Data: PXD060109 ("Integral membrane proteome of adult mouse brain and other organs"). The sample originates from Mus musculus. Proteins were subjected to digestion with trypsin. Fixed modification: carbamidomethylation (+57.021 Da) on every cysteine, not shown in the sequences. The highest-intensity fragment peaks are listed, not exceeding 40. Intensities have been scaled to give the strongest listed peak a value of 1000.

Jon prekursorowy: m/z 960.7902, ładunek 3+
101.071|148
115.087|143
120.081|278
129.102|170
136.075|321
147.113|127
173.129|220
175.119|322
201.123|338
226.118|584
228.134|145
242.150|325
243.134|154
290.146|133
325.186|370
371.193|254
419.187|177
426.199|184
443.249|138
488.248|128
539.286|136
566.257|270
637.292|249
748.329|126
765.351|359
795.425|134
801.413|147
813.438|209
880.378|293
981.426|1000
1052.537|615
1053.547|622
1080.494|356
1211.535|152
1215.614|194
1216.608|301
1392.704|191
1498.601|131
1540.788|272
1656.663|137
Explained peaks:
101.071 → Imm-Q
120.081 → Imm-F
173.129 → internal SL-CO
175.119 → y1
201.123 → internal SL
228.134 → internal NL
242.150 → b2
243.134 → internal EL
290.146 → y2
371.193 → b3
419.187 → y3
443.249 → internal LESL
566.257 → y4
637.292 → y5
748.329 → y6-NH3
765.351 → y6
795.425 → b7-H2O
813.438 → b7
880.378 → y7
981.426 → y8
1080.494 → y9
1211.535 → y10
1498.601 → y13
Top hit: LQELESLIANLGTGDDMVTDQAFEDR
P(correct): 0.99
Alternatives: none
Theoretical neutral mass: 2879.3495 Da | Precursor mass error: -0.2 ppm | Matched intensity: 56% | Bonds covered: 14 of 25 | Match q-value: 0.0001 | Precursor neutral mass: 2879.349 Da